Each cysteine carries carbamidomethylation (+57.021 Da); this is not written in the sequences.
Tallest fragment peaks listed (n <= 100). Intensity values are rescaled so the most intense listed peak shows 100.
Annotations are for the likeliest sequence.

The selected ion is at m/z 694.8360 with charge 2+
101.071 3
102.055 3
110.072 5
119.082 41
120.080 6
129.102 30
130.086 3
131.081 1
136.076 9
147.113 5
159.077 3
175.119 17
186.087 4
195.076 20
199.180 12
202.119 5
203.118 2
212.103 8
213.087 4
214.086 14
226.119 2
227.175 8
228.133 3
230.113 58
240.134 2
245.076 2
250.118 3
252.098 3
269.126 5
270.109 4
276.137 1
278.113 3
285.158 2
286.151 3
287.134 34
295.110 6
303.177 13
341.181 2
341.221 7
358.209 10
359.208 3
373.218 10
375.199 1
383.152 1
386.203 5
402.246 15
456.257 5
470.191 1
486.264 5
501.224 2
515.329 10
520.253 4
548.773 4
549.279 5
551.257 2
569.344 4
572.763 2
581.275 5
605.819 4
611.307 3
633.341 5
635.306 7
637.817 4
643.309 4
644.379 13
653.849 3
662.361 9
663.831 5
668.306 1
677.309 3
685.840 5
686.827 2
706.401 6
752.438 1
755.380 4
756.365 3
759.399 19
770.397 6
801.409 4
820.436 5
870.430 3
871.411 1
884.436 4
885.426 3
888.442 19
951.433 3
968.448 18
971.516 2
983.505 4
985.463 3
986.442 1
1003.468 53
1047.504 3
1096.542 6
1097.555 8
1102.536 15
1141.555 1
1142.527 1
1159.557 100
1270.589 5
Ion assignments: y1 +R 175.119; y2 +Q 303.177; y3 +V 402.246; y4 +I 515.329; y6 +DE 759.399; y7 +E 888.442; y8 +D 1003.468; y9 +V 1102.536; y10 +G 1159.557; b2 +TQ 230.113; b3 +G 287.134; b4 +V 386.203; y2-NH3 286.151; y7-H2O 870.430; y7-NH3 871.411; y8-H2O 985.463; y8-NH3 986.442; y10-H2O 1141.555; y10-NH3 1142.527; y11-NH3 1270.589; y11-H2O(2+) 635.306; b2-H2O 212.103; b2-NH3 213.087; b3-H2O 269.126; b3-NH3 270.109; a2 202.119; a4 358.209; int QG 186.087; int VQ 228.133; int DE 245.076; int QGV 285.158; imm(Q) 101.071; imm(E) 102.055
Possible peptides:
#1 TQGVDEDEIVQR [firm]
Mods: none | Calculated mass: 1387.6579 Da | Precursor mass error: -0.4 ppm | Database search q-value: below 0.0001 | Precursor neutral mass: 1387.657 Da
Further peaks fit a co-eluting peptide: FM[Oxidation]KPDFAYNNK (2+, m/z 695.83): y1 147.113; b2 295.110; y3 375.199; y6 756.365; y8 968.448; y9 1096.542

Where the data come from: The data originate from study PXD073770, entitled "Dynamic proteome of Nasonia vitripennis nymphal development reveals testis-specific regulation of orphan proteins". The sample was taken from Nasonia vitripennis. Digest: trypsin. Instrument = Q Exactive HF.